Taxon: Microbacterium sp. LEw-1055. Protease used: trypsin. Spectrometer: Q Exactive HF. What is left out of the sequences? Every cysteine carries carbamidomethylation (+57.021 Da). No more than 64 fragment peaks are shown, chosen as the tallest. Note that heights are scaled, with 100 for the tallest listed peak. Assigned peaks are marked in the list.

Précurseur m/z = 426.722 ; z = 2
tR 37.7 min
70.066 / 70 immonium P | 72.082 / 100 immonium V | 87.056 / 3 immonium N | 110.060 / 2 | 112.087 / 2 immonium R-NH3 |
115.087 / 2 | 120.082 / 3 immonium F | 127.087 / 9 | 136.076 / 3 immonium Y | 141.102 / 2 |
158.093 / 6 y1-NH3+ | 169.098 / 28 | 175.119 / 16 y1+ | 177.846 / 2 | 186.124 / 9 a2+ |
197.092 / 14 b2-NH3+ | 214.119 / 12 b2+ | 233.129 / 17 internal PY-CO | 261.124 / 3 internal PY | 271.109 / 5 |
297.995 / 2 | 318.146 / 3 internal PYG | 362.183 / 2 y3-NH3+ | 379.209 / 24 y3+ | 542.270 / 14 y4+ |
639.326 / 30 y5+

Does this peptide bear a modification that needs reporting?
No, none.

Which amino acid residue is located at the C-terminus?
Arginine, i.e. R.

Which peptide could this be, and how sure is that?
VNPYGFR
Conf.: firm

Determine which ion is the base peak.
The m/z 72.082 peak is immonium V, meaning the immonium ion of valine.

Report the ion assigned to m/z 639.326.
m/z 639.326 is identified as y5+, representing the last 5 residues (PYGFR), charge 1+.

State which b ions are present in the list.
b2.

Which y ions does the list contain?
y1, y3, y4 and y5.